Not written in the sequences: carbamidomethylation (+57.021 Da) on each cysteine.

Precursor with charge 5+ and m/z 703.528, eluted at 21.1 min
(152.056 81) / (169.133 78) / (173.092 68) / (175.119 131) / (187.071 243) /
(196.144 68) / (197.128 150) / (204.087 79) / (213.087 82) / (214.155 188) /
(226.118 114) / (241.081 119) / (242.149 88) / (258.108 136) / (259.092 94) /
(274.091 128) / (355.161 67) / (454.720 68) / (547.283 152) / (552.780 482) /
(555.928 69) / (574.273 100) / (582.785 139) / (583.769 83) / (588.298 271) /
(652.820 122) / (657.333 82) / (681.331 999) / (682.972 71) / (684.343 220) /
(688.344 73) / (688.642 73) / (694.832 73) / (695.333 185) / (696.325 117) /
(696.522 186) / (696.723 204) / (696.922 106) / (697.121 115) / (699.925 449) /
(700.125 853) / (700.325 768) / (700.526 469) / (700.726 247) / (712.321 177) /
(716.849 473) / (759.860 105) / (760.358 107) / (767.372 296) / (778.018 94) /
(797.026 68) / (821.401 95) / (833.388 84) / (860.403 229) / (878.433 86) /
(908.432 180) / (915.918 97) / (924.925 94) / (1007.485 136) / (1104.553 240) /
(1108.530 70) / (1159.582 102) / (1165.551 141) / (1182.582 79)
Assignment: QIAERPAEETGPQEEEGETAGEAPVSHHAATER - confident
Monoisotopic mass: 3512.6040 Da
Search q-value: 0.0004
Neutral mass: 3512.604 Da
Annotation:
y13^2+ 681.331
precursor-17^5+ 700.125
precursor-17^5+ isotope 700.325
y10^2+ 552.780
y14^2+ 716.849
precursor-17^5+ 2nd isotope 700.526
precursor-18^5+ 699.925
y15^2+ 767.372
y11^2+ 588.298
precursor-17^5+ 3rd isotope 700.726
int. EG 187.071
y10 1104.553
y17^2+ 860.403
y6 684.343
a2 214.155
y8 908.432
y5 547.283
int. PV 197.128
b11-17 1165.551
b11-18^2+ 582.785
int. QE 258.108
y1 175.119
y12^2+ 652.820
int. EE-18 241.081
int. PQ 226.118
b14-17^2+ 760.358
b14-18^2+ 759.860
y18-18^2+ 915.918
y7 821.401
int. EE 259.092
y22^3+ 778.018
y18^2+ 924.925
b2 242.149
b8-17 878.433
b15^2+ 833.388
b11 1182.582
int. PV-28 169.133
b10-17 1108.530
y8^2+ 454.720
y23^3+ 797.026
int. TA 173.092
int. PQE 355.161

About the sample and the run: The protein sample was treated with trypsin for digestion. Ions fragmented via HCD.